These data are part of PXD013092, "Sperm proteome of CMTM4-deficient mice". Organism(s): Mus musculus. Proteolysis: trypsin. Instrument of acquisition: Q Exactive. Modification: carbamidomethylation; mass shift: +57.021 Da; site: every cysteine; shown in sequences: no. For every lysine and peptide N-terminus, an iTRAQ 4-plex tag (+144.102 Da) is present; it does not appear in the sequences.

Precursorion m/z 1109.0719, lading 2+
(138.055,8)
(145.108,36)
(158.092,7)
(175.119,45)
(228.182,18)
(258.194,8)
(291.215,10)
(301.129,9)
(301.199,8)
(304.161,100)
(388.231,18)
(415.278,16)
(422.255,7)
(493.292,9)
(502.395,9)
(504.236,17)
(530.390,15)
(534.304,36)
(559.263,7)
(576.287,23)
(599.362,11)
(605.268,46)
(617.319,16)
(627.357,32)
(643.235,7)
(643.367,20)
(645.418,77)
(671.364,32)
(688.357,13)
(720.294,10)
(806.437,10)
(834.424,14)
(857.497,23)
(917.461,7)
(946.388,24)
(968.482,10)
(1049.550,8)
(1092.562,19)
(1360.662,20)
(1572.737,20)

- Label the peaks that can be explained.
  304.16 [y2+], 645.42 [b3+], 605.27 [y4+], 175.12 [y1+], 145.11 [intact tag], 627.36 [PDAAK internal], 946.39 [y7+], 857.50 [b5+], 1572.74 [y12+], 1360.66 [y10+], 388.23 [KD internal], 415.28 [AAK internal], 530.39 [b2+], 720.29 [y5+], 502.40 [a2+], 258.19 [b1+], 643.24 [PEDWD internal], 158.09 [y1-NH3+]

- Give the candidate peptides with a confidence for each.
  IKDPDAAKPEDWDER
Est. probability: 90%

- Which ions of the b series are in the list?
  b1, b2, b3 and b5.

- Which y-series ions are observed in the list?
  y1, y2, y4, y5, y7, y10 and y12.